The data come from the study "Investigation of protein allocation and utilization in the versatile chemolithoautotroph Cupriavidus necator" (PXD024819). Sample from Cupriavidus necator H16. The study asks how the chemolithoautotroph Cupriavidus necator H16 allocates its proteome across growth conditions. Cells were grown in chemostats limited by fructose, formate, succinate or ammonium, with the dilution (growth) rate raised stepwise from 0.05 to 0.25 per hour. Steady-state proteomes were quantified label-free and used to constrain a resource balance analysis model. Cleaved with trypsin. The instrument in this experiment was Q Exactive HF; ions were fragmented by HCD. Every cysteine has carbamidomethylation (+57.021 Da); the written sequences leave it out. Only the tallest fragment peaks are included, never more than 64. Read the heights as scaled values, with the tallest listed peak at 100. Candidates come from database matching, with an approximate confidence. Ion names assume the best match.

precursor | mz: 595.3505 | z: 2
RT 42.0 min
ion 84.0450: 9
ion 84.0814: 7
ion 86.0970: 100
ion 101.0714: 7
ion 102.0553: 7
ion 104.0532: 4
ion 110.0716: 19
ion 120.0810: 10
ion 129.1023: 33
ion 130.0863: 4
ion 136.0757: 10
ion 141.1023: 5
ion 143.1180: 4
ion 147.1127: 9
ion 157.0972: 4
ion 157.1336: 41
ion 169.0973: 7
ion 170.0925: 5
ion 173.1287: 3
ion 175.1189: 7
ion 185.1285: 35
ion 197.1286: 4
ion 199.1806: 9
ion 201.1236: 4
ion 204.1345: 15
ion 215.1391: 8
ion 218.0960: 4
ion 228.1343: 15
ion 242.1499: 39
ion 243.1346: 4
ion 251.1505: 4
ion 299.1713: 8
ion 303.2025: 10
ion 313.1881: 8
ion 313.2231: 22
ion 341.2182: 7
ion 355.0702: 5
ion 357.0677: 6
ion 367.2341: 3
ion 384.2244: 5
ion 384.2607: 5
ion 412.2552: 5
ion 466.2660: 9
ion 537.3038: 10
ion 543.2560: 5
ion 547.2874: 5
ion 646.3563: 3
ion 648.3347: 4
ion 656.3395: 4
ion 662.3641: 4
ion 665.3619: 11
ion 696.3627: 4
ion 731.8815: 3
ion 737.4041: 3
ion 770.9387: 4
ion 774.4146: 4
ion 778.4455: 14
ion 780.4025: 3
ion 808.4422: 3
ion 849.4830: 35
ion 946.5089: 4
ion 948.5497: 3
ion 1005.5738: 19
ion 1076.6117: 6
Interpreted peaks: 84.0450 [imm Q-NH3], 84.0814 [imm K-NH3], 86.0970 [imm L/I], 101.0714 [imm Q], 129.1023 [y1-H2O], 130.0863 [y1-NH3], 136.0757 [imm Y], 147.1127 [y1], 157.0972 [int. GV], 157.1336 [a2], 185.1285 [b2], 204.1345 [y2], 228.1343 [int. AGV], 242.1499 [b3], 299.1713 [int. AGVA], 303.2025 [y3], 313.1881 [int. ALQ], 313.2231 [a4], 341.2182 [b4], 384.2244 [int. ALQA], 384.2607 [a5], 412.2552 [b5], 466.2660 [y4], 537.3038 [y5], 648.3347 [y6-NH3], 665.3619 [y6], 778.4455 [y7], 849.4830 [y8], 948.5497 [y9], 1005.5738 [y10], 1076.6117 [y11]
Suggested sequence: LAGVALQAYVGK
Confidence: firm
Other contenders: -
Modifications: none
Chemical formula: C55H92N14O15
Theoretical neutral mass: 1188.6867 Da
Error: -0.2 ppm
Intensity explained: 75%
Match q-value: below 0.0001
From protein: DNA topoisomerase 4 subunit A (parC, Q0K8C4)
Position in protein: 740-751
Residues the ladder does not order: none